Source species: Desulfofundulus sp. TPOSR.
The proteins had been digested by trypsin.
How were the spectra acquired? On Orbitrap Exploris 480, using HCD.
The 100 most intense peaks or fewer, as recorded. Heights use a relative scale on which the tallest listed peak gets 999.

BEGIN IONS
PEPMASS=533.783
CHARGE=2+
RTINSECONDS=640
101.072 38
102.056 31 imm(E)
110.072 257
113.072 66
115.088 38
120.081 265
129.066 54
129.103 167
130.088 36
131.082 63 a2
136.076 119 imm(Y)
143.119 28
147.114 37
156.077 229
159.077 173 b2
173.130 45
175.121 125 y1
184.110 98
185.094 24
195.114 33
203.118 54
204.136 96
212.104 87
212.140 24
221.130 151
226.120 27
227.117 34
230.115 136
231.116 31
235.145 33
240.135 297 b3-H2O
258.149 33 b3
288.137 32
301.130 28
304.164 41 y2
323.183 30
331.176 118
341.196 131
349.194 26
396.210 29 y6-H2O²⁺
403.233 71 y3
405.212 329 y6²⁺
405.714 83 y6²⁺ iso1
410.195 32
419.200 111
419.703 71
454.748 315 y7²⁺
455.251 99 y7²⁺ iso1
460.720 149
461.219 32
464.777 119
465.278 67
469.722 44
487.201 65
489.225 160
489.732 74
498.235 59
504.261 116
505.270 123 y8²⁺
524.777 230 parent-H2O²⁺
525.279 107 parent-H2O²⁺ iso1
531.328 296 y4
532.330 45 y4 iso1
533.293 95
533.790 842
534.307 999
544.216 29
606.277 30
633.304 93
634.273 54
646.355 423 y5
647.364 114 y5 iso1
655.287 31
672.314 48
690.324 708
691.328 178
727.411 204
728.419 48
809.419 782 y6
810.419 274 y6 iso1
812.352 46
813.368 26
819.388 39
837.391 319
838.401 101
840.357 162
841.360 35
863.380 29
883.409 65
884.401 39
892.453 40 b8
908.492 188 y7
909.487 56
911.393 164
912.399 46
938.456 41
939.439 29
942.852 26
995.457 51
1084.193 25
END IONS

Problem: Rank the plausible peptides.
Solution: GTVYDKVER
Posterior probability: 99%

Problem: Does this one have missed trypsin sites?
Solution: No cut occurred after K6, so the count is 1.

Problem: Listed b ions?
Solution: b2, b3 and b8.

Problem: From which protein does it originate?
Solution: Glycine--tRNA ligase beta subunit (glyS, A0A1M6A5V4, Desulfofundulus thermosubterraneus), residues 358 to 366.

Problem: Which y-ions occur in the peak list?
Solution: y1, y2, y3, y4, y5, y6, y7 and y8.